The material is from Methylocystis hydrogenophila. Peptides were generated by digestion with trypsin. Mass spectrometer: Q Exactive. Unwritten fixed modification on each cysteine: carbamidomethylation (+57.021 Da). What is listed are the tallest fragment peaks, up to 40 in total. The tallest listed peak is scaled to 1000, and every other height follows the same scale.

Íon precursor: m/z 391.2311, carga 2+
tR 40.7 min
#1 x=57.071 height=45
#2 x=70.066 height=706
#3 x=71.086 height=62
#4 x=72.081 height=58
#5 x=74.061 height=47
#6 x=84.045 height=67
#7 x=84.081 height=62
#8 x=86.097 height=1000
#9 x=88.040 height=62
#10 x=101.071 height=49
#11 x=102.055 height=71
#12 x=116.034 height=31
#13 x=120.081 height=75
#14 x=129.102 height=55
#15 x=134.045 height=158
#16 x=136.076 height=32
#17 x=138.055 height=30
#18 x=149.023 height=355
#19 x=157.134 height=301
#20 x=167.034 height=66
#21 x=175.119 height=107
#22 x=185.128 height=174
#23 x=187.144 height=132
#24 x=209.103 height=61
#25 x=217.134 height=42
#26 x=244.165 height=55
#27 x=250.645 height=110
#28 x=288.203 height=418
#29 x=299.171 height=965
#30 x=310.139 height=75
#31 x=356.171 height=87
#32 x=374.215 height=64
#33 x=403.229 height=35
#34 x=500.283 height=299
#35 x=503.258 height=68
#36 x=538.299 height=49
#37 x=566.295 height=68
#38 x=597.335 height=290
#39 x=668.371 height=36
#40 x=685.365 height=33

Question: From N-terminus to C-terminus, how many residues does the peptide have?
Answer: 7 amino acid residues.

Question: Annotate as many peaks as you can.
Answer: 175.12 (y1), 288.20 (y2), 403.23 (y3), 500.28 (y4), 250.65 (y4²⁺), 597.34 (y5), 299.17 (y5²⁺), 668.37 (y6), 185.13 (b2), 157.13 (a2), 310.14 (int PPD), 70.07 (P immonium), 86.10 (L/I immonium), 88.04 (D immonium)

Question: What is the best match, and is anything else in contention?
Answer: IAPPDIR
Match confidence: 99%

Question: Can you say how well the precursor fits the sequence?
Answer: The expected m/z is 391.2320, making the error -2.2 ppm.

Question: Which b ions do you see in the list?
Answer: b2.